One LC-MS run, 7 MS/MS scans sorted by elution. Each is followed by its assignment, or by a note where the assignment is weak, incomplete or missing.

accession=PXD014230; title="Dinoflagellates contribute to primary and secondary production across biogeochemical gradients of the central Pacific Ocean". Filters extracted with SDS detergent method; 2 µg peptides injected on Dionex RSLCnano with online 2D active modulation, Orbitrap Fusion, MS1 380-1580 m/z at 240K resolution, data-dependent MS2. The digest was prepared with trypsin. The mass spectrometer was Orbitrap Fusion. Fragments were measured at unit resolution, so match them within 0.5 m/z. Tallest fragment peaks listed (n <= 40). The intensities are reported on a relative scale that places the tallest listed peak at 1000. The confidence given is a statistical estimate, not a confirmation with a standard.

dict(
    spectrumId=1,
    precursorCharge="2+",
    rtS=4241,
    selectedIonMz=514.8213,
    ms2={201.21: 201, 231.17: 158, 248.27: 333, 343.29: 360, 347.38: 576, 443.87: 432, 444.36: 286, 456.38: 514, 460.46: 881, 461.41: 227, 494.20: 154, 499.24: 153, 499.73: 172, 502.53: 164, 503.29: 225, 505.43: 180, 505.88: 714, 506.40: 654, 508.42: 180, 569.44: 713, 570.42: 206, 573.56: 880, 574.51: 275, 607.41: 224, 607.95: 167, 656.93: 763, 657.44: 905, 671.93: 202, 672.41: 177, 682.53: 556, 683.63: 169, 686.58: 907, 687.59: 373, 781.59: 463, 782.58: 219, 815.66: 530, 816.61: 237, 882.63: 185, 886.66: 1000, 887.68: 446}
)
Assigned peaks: {"248.27": "y2+ +TK", "347.38": "y3+ +V", "460.46": "y4+ +I", "573.56": "y5+ +L", "686.58": "y6+ +L", "343.29": "b4+", "456.38": "b5+ +L", "569.44": "b6+ +L", "682.53": "b7+ +I", "781.59": "b8+ +V", "882.63": "b9+ +T", "231.17": "y2-NH3+", "505.88": "precursor-H2O++", "461.41": "y4+ isotope", "570.42": "b6+ isotope", "574.51": "y5+ isotope", "683.63": "b7+ isotope", "687.59": "y6+ isotope", "782.58": "b8+ isotope"}
Candidate: AGVDLLIVTK
Estimated probability: 0.99
Molecular formula: C47H85N11O14
Matched intensity: 54%
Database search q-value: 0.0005

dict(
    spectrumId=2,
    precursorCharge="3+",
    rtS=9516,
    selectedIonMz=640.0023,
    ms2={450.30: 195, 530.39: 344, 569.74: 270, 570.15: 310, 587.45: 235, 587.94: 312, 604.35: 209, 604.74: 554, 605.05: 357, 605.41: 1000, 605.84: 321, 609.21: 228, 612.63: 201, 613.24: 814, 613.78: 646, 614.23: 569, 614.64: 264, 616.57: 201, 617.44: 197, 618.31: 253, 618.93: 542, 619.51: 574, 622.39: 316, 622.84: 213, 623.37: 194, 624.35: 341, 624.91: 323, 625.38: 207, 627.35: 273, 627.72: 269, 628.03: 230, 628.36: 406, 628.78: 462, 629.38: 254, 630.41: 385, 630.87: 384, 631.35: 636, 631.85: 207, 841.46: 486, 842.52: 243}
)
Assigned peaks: {"450.30": "y4+", "841.46": "y7+ +DYI", "627.72": "y12++", "842.52": "y7+ isotope"}
Candidate: LIVHSGGAAATVDYISESK
Estimated probability: 0.60

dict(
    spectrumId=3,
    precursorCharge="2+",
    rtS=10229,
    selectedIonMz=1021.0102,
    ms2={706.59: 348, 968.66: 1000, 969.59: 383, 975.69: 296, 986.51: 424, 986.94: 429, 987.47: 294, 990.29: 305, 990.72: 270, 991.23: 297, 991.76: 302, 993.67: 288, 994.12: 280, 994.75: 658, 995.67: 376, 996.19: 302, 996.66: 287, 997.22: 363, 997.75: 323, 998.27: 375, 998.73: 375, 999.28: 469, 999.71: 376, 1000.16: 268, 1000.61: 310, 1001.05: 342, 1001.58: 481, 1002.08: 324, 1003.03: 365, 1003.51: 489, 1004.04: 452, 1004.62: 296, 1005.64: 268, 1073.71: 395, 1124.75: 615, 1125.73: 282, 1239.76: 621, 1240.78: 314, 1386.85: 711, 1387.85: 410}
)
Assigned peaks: {"706.59": "y6+", "968.66": "y8+ +DF", "1124.75": "y10+ +GV", "1239.76": "y11+ +D", "1386.85": "y12+ +F", "1073.71": "b10+", "969.59": "y8+ isotope", "1125.73": "y10+ isotope", "1240.78": "y11+ isotope", "1387.85": "y12+ isotope"}
Candidate: VEIEALFDGVDFSETLTR
Estimated probability: 0.90
Molecular formula: C91H141N21O32
Matched intensity: 32%
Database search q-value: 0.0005

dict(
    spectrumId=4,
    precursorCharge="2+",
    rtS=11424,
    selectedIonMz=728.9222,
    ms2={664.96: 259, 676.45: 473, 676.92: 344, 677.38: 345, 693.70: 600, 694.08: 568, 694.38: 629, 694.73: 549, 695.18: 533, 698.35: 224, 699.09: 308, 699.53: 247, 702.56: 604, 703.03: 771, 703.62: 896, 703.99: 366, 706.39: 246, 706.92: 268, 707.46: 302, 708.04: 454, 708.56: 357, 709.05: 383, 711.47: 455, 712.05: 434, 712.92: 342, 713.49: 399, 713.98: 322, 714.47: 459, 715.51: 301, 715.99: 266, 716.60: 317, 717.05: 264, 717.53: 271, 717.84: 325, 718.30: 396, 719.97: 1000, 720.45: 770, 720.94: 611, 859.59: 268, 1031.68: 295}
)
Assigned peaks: {"859.59": "y8+", "1031.68": "y10+ +GD", "664.96": "y13++ +PSI", "719.97": "precursor-H2O++"}
Candidate: KPSIGDAVTILQSK
Estimated probability: 0.60

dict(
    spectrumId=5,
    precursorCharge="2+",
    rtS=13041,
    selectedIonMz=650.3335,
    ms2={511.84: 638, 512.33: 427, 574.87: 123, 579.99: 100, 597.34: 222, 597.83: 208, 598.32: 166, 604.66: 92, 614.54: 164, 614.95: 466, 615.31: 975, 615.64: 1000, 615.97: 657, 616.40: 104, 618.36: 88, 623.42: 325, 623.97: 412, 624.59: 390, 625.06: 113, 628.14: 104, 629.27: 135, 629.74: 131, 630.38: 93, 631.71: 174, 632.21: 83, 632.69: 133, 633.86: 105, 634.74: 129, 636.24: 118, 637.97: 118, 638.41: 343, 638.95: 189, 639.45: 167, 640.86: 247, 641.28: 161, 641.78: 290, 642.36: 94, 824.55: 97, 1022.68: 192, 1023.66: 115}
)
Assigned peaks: {"638.41": "y6+", "824.55": "y7+ +W", "1022.68": "y9+ +PT", "511.84": "y9++", "641.28": "precursor-H2O++", "1023.66": "y9+ isotope"}
Candidate: YNPTWHAVVGR
Estimated probability: 0.90
Molecular formula: C60H86N18O15
Matched intensity: 16%
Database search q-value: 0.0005

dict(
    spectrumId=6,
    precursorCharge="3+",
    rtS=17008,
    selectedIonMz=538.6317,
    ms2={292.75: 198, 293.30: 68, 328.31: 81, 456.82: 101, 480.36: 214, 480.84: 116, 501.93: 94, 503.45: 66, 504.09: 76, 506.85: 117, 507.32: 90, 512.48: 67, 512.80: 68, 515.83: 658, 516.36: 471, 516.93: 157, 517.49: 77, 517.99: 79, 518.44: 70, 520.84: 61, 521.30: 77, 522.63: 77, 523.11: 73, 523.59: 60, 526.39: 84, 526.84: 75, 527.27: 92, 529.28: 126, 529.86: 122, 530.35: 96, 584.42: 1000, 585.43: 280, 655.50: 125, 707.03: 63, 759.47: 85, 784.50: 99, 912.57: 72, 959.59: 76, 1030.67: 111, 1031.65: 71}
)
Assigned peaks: {"959.59": "y8+", "480.36": "y8++", "1030.67": "y9+ +A", "515.83": "y9++", "584.42": "b5+", "655.50": "b6+ +A", "784.50": "b7+ +E", "292.75": "b5++ or y5-H2O++", "328.31": "y3-NH3+ or b6++", "506.85": "b9++ or y9-H2O++", "585.43": "b5+ isotope", "1031.65": "y9+ isotope"}
Candidate: LGWLNAEEVRTVAR
Estimated probability: 0.60

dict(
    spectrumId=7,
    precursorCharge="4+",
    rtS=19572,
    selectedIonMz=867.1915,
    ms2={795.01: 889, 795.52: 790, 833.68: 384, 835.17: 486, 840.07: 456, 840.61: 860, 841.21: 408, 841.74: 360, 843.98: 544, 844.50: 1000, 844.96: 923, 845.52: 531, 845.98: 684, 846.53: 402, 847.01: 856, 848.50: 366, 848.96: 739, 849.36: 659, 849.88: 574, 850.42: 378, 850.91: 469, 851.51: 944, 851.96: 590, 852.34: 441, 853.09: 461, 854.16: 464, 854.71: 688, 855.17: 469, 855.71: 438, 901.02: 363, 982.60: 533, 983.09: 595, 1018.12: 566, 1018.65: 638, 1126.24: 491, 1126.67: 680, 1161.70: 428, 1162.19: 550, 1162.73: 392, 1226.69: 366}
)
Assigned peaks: {"901.02": "y16++", "982.60": "y17++ +Y", "1018.12": "y18++ +A", "1126.24": "y20++ +SE", "1161.70": "y21++ +A", "833.68": "b16++"}
Candidate: FQGSAVLALQEASEAYLVGLFEDTNLC[+57.0215]AIHAK
Estimated probability: 0.60